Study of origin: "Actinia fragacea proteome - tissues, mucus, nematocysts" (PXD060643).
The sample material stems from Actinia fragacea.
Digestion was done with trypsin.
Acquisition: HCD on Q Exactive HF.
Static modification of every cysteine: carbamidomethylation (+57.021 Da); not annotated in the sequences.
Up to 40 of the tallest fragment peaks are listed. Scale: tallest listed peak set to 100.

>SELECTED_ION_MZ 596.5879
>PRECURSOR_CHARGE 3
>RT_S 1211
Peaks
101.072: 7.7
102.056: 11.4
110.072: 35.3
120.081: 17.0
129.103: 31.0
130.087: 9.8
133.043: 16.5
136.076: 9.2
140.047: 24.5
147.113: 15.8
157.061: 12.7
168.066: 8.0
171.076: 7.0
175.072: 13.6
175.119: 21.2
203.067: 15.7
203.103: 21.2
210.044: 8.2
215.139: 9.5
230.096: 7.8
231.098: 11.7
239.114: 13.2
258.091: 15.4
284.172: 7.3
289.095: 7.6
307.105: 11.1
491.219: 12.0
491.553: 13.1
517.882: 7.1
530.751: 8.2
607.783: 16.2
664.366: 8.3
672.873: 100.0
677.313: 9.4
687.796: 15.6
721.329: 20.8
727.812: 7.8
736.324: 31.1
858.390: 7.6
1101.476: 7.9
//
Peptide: SDNPCLENHGECSLR
Match probability: 0.99
Theoretical neutral mass: 1786.7363 Da | Precursor mass error: +3.1 ppm | Intensity explained: 39% | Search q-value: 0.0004 | Observed mass: 1786.742 Da | Order not shown by the fragments: S1-D2, E7-N8, G10-L14
Marked peaks:
y1: 175.119
y6: 721.329
y7: 858.390
y9: 1101.476
y10²⁺: 607.783
y11²⁺: 687.796
y12²⁺: 736.324
y12³⁺: 491.219
b2: 203.067
y12-NH3²⁺: 727.812
a2: 175.072
E immonium: 102.056
H immonium: 110.072
C(cam) immonium: 133.043
y12³⁺ isotope: 491.553